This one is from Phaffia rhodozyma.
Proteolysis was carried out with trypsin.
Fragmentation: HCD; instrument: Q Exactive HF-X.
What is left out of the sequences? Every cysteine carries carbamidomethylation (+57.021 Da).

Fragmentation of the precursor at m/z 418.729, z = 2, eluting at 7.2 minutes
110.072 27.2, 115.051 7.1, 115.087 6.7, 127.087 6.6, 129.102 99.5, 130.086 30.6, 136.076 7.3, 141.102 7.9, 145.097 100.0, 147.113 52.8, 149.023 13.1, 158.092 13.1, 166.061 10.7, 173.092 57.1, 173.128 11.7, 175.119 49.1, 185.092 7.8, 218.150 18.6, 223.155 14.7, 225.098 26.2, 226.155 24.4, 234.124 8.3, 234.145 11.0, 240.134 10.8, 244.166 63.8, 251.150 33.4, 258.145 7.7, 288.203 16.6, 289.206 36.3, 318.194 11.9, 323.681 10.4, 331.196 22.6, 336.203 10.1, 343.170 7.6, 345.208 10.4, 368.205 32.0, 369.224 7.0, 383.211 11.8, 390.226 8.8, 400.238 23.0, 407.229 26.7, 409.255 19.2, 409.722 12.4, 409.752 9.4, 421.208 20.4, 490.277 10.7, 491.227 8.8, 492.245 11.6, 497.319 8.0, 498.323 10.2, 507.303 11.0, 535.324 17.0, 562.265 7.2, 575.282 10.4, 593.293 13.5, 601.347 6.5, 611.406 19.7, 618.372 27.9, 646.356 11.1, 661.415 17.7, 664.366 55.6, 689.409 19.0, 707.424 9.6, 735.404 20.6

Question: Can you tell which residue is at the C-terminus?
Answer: Residue: lysine (K).

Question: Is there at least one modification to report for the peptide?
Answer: No modifications to list.

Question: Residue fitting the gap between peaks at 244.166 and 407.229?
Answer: The residue matching the gap of 163.063 is tyrosine (Y), residue mass 163.063.

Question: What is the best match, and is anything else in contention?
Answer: TAEKYPK, confident

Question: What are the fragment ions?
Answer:
| m/z | ion |
|---|---|
| 129.10 | y1-H2O |
| 130.09 | y1-NH3 |
| 136.08 | immonium Y |
| 145.10 | a2 |
| 147.11 | y1 |
| 173.09 | b2 |
| 226.16 | y2-H2O |
| 244.17 | y2 |
| 323.68 | y5-H2O^2 |
| 368.21 | y6^2 |
| 407.23 | y3 |
| 409.72 | prec-H2O^2 |
| 421.21 | EKY internal |
| 492.25 | AEKY internal |
| 535.32 | y4 |
| 575.28 | b5-H2O |
| 593.29 | b5 |
| 646.36 | y5-H2O |
| 664.37 | y5 |
| 735.40 | y6 |